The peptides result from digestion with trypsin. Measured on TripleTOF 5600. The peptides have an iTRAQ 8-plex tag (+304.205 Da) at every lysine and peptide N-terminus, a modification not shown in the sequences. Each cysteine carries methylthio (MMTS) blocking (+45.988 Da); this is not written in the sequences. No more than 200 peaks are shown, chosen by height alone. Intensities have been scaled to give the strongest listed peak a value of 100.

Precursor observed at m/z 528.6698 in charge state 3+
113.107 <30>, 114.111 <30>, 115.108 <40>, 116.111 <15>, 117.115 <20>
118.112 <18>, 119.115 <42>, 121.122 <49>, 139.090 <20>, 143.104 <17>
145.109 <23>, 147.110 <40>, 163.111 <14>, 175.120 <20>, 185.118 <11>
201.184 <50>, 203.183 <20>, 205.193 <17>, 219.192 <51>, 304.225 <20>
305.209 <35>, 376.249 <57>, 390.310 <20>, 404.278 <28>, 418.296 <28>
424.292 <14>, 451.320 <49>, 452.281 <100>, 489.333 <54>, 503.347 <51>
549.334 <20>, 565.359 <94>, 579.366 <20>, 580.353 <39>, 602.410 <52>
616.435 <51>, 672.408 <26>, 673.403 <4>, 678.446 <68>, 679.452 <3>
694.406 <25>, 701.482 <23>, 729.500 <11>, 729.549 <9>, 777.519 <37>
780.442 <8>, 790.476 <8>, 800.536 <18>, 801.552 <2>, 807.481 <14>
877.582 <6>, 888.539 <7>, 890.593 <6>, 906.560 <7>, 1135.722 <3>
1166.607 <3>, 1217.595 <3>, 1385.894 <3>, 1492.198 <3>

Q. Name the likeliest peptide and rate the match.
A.
#1 FILVLNEK (99%)

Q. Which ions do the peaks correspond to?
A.
mz,ion
113.107,reporter ion
114.111,reporter ion
115.108,reporter ion
116.111,reporter ion
117.115,reporter ion
118.112,reporter ion
119.115,reporter ion
121.122,reporter ion
305.209,whole tag
424.292,a1
451.320,y1
452.281,b1
565.359,b2
580.353,y2
678.446,b3
679.452,b3 13C
694.406,y3
777.519,b4
790.476,y4-NH3
807.481,y4
888.539,y5-H2O
890.593,b5
906.560,y5